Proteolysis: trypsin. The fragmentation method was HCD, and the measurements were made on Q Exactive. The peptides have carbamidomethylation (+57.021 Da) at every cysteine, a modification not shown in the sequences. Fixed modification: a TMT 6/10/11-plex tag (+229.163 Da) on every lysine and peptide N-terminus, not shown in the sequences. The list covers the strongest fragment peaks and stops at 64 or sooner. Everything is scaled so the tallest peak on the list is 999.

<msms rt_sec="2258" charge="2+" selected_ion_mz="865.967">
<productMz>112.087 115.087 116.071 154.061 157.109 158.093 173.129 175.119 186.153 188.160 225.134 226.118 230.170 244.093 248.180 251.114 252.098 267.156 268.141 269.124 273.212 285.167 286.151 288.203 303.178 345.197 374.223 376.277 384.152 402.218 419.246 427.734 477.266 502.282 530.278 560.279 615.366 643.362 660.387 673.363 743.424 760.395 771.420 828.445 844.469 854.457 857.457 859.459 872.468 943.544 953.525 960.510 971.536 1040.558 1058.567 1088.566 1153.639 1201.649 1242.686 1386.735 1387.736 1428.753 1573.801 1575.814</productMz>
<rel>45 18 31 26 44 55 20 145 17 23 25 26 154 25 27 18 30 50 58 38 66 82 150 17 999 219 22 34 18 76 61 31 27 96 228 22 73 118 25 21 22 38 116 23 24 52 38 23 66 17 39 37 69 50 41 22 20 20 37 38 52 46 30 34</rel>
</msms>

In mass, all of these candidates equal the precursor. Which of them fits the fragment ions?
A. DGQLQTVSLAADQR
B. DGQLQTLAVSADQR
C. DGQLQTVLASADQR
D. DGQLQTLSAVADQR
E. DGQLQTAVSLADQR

Chosen: A (DGQLQTVSLAADQR).

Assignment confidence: 0.99
Fragment assignments:
| m/z | ion |
|---|---|
| 112.087 | imm R-NH3 |
| 157.109 | y1-H2O |
| 158.093 | y1-NH3 |
| 175.119 | y1 |
| 230.170 | tag ion |
| 244.093 | int. DQ |
| 285.167 | y2-H2O |
| 286.151 | y2-NH3 |
| 303.178 | y2 |
| 345.197 | b1 |
| 374.223 | a2 |
| 402.218 | b2 |
| 502.282 | a3 |
| 530.278 | b3 |
| 560.279 | y5 |
| 615.366 | a4 |
| 643.362 | b4 |
| 673.363 | y6 |
| 743.424 | a5 |
| 760.395 | y7 |
| 771.420 | b5 |
| 844.469 | a6 |
| 854.457 | b6-H2O |
| 857.457 | precursor-NH3++ |
| 859.459 | y8 |
| 872.468 | b6 |
| 943.544 | a7 |
| 953.525 | b7-H2O |
| 960.510 | y9 |
| 971.536 | b7 |
| 1040.558 | b8-H2O |
| 1058.567 | b8 |
| 1088.566 | y10 |
| 1153.639 | b9-H2O |
| 1201.649 | y11 |
| 1242.686 | b10 |
| 1386.735 | y13 |
| 1387.736 | y13 13C |
| 1428.753 | b12 |